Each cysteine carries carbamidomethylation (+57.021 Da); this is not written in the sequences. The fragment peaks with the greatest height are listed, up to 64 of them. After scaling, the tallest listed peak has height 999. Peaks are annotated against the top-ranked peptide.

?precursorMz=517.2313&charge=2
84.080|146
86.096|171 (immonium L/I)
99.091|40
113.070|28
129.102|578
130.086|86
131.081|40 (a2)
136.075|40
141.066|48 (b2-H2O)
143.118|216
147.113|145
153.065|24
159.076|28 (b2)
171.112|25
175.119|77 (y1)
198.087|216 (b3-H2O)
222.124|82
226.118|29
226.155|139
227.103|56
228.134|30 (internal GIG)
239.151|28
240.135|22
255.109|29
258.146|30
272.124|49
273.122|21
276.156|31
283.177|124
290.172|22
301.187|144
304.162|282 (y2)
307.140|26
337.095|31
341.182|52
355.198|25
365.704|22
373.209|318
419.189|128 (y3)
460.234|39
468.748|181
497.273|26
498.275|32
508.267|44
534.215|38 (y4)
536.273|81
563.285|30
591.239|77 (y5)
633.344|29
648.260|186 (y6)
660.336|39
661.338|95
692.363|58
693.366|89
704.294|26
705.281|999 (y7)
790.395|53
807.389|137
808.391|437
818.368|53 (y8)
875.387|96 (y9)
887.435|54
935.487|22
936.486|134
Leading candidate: GTGIGGGN(deam)DER
Match confidence: 99%
Modifications: deamidation on N8
Formula: C39H64N14O19
Calculated monoisotopic mass: 1032.4472 Da
Precursor mass error: +0.8 ppm
Neutral mass: 1032.448 Da
Stretches of unproven order: G1-T2

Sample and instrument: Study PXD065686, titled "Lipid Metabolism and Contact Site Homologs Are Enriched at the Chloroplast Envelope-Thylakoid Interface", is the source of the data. The sample material stems from Lathyrus oleraceus. Experimental condition: material: chloroplast membrane fraction; extract: sucrose gradient membrane fraction, in-gel tryptic digest. Enzymatic digestion was performed using trypsin. Instrument | Orbitrap Eclipse.